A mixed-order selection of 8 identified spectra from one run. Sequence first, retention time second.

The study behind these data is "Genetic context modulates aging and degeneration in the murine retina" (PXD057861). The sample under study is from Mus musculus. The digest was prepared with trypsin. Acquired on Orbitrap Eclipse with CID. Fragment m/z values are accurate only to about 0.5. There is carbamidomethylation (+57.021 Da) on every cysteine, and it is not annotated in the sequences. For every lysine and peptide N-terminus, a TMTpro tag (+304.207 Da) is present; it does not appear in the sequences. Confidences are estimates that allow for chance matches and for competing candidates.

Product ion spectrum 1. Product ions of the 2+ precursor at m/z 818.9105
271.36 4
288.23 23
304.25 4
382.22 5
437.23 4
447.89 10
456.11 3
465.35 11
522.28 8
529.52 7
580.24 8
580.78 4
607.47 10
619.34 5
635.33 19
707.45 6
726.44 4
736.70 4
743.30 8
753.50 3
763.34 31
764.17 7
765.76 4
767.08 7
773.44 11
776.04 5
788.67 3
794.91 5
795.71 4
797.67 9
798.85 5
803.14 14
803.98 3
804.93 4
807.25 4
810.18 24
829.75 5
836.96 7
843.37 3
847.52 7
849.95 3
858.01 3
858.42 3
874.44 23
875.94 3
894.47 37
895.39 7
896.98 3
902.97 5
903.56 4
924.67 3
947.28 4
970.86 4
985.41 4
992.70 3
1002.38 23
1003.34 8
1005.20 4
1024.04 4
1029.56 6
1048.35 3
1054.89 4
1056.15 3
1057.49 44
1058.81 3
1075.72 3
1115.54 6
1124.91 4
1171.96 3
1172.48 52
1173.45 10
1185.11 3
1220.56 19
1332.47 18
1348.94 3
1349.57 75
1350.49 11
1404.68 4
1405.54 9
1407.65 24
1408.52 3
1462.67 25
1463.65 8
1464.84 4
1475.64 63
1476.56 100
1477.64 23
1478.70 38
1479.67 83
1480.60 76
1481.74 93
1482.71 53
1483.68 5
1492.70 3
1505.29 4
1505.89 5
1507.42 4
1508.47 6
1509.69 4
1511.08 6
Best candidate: CGIQMYYELR
Probability: 0.99
Matched peaks:
- 288.23: y2
- 437.23: a1
- 465.35: b1
- 522.28: b2
- 580.24: y4
- 607.47: a3
- 635.33: b3
- 743.30: y5
- 763.34: b4
- 764.17: b4 isotope
- 810.18: p-H2O^2+
- 874.44: y6
- 894.47: b5
- 895.39: b5 isotope
- 985.41: y7-NH3
- 1002.38: y7
- 1003.34: y7 isotope
- 1057.49: b6
- 1115.54: y8
- 1172.48: y9
- 1173.45: y9 isotope
- 1220.56: b7
- 1349.57: b8
- 1350.49: b8 isotope
- 1462.67: b9
- 1463.65: b9 isotope
Eluted at 83.3 min

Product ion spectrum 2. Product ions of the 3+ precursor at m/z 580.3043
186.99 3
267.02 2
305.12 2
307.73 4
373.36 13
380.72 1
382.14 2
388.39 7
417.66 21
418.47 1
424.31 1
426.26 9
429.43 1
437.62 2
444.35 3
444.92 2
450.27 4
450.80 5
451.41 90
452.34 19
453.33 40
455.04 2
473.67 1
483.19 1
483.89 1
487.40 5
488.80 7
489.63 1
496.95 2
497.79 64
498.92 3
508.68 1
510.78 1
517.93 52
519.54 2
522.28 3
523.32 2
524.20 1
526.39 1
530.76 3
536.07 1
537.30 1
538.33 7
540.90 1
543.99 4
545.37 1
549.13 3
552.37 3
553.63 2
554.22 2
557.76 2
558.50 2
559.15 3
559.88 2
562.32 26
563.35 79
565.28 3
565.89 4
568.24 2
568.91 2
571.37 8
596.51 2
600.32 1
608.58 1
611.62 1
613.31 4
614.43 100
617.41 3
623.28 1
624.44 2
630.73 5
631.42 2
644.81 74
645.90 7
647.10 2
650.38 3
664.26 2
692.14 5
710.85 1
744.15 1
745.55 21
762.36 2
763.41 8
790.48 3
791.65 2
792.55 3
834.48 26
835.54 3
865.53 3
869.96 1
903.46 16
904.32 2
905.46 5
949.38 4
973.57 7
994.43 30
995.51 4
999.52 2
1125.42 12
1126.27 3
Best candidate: TEDLACMYK
Probability: 0.99
Matched peaks:
- 373.36: y3^2+ or b4-H2O^2+
- 417.66: b5^2+
- 451.41: y1
- 452.34: y1 isotope
- 453.33: y4^2+
- 497.79: b6^2+
- 563.35: b7^2+
- 614.43: y2
- 644.81: b8^2+
- 650.38: b3
- 745.55: y3
- 763.41: b4
- 834.48: b5
- 835.54: b5 isotope
- 905.46: y4
- 994.43: b6
- 995.51: b6 isotope
- 1125.42: b7
- 1126.27: b7 isotope
Eluted at 75.7 min

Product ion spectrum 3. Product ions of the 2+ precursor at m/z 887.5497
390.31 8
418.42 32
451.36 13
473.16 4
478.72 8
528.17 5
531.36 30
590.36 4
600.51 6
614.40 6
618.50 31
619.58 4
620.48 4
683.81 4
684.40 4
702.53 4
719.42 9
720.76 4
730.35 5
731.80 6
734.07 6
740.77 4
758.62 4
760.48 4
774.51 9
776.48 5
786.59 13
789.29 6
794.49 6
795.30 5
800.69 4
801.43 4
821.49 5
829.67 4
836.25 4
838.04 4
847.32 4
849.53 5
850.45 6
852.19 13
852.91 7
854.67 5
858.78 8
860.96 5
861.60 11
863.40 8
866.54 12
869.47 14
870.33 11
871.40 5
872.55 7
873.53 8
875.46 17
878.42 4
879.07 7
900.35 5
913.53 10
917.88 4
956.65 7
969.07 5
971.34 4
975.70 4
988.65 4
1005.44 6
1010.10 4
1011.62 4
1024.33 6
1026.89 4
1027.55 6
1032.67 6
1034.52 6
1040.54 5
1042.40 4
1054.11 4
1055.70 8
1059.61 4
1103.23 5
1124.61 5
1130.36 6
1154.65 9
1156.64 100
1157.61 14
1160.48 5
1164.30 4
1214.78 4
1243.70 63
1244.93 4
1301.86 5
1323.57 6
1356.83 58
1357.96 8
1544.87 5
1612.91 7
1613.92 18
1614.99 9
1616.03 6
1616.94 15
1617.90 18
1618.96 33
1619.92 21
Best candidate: LLSPALGVVFLNAR
Probability: 0.99
Matched peaks:
- 390.31: a1
- 418.42: b1
- 531.36: b2
- 590.36: a3
- 618.50: b3
- 619.58: b3 isotope
- 719.42: y6
- 786.59: b5
- 801.43: y7-NH3
- 875.46: y8
- 956.65: b7
- 988.65: y9
- 1055.70: b8
- 1059.61: y10
- 1154.65: b9
- 1156.64: y11
- 1157.61: y11 isotope
- 1243.70: y12
- 1301.86: b10
- 1356.83: y13
- 1357.96: y13 isotope
Eluted at 132.2 min

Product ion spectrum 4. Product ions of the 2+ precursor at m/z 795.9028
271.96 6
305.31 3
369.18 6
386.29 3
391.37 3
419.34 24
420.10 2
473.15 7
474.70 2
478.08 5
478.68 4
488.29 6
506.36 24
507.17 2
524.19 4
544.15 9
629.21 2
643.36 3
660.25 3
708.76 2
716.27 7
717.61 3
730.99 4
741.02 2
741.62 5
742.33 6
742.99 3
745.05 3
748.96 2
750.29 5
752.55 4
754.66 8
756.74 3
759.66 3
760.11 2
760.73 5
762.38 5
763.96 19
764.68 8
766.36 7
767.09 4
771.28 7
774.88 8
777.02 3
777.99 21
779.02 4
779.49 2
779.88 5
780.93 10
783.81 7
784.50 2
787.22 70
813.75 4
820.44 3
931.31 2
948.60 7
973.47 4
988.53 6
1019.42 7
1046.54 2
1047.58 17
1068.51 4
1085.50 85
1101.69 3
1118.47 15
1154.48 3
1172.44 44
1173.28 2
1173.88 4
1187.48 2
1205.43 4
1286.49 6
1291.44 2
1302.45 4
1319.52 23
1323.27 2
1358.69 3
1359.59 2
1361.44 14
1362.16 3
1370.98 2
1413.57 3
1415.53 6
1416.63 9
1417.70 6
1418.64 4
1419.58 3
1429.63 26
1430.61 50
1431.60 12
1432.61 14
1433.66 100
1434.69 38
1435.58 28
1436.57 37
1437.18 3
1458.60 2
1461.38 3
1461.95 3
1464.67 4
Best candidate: NSPGCQVASNPR
Probability: 0.99
Matched peaks:
- 369.18: y3-NH3
- 419.34: b1
- 473.15: y4
- 488.29: b2-H2O
- 506.36: b2
- 507.17: b2 isotope
- 544.15: y5
- 660.25: b4
- 771.28: y7
- 787.22: p-H2O^2+
- 820.44: b5
- 948.60: b6
- 988.53: y9
- 1047.58: b7
- 1068.51: y10-NH3
- 1085.50: y10
- 1118.47: b8
- 1154.48: y11-H2O
- 1172.44: y11
- 1173.28: y11 isotope
- 1187.48: b9-H2O
- 1205.43: b9
- 1319.52: b10
- 1416.63: b11
- 1417.70: b11 isotope
Eluted at 29.0 min

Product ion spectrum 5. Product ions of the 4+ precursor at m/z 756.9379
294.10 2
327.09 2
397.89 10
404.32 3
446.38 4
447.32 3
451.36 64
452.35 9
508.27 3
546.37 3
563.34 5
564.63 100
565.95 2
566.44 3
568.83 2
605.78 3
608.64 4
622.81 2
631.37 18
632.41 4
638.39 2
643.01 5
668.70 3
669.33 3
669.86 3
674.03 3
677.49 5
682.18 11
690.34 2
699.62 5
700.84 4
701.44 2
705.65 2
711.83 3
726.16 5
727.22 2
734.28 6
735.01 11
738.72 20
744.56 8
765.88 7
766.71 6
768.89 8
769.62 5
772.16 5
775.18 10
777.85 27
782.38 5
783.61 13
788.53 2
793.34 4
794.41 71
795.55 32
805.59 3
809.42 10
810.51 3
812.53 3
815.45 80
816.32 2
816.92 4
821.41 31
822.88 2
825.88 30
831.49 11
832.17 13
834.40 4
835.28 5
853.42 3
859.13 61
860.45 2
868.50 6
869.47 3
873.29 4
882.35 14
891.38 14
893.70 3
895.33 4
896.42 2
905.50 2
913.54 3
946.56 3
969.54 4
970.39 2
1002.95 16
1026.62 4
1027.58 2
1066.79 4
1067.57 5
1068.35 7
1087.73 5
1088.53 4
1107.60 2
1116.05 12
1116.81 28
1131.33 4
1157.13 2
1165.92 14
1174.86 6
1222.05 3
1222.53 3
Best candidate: VQVYPPVGAM[Oxidation]SVLTQLQESLLK
Probability: 0.99
Matched peaks:
- 397.89: b4^2+
- 404.32: b1
- 451.36: y1
- 452.35: y1 isotope
- 564.63: y2
- 631.37: b3
- 632.41: b3 isotope
- 677.49: y3
- 682.18: b10^2+ or y9^2+
- 775.18: b12^2+
- 794.41: b4
- 795.55: b4 isotope
- 831.49: b13^2+
- 832.17: y12^2+
- 882.35: b14^2+
- 891.38: b5
- 1002.95: b16^2+
- 1087.73: b7
- 1116.05: y18^2+
- 1165.92: b19-H2O^2+
Eluted at 152.3 min

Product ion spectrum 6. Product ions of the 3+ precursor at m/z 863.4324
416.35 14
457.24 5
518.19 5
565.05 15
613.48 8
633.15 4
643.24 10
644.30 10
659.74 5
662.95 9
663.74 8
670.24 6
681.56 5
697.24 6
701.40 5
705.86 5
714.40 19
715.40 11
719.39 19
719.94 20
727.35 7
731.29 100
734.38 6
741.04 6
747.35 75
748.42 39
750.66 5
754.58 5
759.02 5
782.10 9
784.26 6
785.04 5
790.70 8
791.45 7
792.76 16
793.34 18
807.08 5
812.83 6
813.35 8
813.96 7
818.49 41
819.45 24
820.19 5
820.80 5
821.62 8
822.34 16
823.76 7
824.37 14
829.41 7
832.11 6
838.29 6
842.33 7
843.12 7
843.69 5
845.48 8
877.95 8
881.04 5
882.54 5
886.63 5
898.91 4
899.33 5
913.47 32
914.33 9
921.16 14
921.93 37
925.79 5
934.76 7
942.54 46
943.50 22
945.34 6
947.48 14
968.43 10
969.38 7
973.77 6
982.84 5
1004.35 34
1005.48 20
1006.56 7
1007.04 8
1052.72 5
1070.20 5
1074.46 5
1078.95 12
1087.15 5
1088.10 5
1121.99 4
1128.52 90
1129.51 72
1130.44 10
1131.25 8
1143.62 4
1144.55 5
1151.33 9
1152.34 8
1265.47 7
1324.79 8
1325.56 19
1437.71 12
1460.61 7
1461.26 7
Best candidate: EFFDVWPVLM[Oxidation]GEAPAYSGPR
Probability: 0.99
Matched peaks:
- 416.35: y4
- 565.05: b6^2+
- 662.95: b8^2+
- 731.29: y14^2+
- 747.35: y7
- 748.42: y7 isotope
- 793.34: b10^2+
- 818.49: y8
- 819.45: y8 isotope
- 821.62: b11^2+
- 824.37: y15^2+
- 921.93: b13^2+
- 942.54: b5
- 943.50: b5 isotope
- 947.48: y9
- 1004.35: y18^2+ or y10
- 1087.15: b16^2+
- 1128.52: b6
- 1129.51: b6 isotope
- 1324.79: b8
- 1437.71: b9
Eluted at 148.5 min

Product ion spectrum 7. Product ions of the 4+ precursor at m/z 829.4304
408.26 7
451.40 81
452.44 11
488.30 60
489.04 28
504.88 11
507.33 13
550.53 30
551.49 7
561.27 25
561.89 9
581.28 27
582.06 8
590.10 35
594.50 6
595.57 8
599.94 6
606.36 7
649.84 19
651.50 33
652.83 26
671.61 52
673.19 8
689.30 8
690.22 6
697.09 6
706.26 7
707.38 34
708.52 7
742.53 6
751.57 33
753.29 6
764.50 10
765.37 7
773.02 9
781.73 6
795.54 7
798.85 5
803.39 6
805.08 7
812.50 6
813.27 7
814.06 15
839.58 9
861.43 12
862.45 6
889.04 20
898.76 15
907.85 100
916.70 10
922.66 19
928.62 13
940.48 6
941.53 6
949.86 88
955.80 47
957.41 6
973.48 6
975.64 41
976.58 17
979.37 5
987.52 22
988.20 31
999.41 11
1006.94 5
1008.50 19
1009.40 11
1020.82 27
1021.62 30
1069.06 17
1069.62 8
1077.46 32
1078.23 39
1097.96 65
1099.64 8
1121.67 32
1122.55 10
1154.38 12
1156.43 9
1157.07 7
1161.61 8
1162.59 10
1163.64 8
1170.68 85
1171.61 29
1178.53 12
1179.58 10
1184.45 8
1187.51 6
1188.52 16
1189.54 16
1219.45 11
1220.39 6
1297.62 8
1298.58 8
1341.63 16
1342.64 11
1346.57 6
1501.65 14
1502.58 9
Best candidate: EGDTPGFLGYCPQENALWPNLTVK
Probability: 0.99
Matched peaks:
- 451.40: y1
- 452.44: y1 isotope
- 488.30: y6^2+
- 550.53: y2
- 551.49: y2 isotope
- 590.10: b9^2+
- 606.36: b3
- 651.50: y3
- 671.61: b10^2+
- 707.38: b4
- 708.52: b4 isotope
- 751.57: b11^2+
- 764.50: y4
- 861.43: b6
- 862.45: b6 isotope
- 898.76: y13-H2O^2+
- 907.85: y13^2+
- 928.62: b14^2+
- 975.64: y6
- 976.58: y6 isotope
- 987.52: y14^2+
- 1008.50: b7
- 1009.40: b7 isotope
- 1077.46: b17^2+
- 1097.96: y16^2+
- 1121.67: b8
- 1122.55: b8 isotope
- 1154.38: y17^2+
- 1170.68: b18^2+
- 1178.53: b9
- 1179.58: b9 isotope
- 1341.63: b10
- 1342.64: b10 isotope
- 1501.65: b11
- 1502.58: b11 isotope
Eluted at 127.7 min

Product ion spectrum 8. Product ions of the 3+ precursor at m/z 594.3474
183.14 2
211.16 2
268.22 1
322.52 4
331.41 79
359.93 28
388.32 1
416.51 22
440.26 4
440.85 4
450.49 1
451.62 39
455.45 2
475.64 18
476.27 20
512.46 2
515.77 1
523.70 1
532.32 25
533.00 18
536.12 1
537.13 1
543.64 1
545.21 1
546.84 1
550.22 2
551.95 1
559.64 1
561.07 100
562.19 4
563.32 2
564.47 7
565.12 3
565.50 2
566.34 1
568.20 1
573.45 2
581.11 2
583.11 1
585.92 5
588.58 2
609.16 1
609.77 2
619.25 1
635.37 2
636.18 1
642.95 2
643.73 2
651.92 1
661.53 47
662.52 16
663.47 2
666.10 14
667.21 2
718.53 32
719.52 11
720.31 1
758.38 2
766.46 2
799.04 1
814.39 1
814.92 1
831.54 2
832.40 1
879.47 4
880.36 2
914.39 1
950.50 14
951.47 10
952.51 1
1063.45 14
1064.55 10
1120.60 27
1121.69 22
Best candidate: CWDIALGPLK
Probability: 0.99
Matched peaks:
- 331.41: y3^2+
- 359.93: y4^2+
- 416.51: y5^2+
- 440.26: b4^2+
- 451.62: y6^2+
- 475.64: b5^2+
- 532.32: b6^2+
- 561.07: b7^2+
- 564.47: y2
- 661.53: y3
- 662.52: y3 isotope
- 666.10: b9^2+
- 718.53: y4
- 719.52: y4 isotope
- 831.54: y5
- 832.40: y5 isotope
- 879.47: b4
- 880.36: b4 isotope
- 950.50: b5
- 951.47: b5 isotope
- 1063.45: b6
- 1064.55: b6 isotope
- 1120.60: b7
- 1121.69: b7 isotope
Eluted at 111.3 min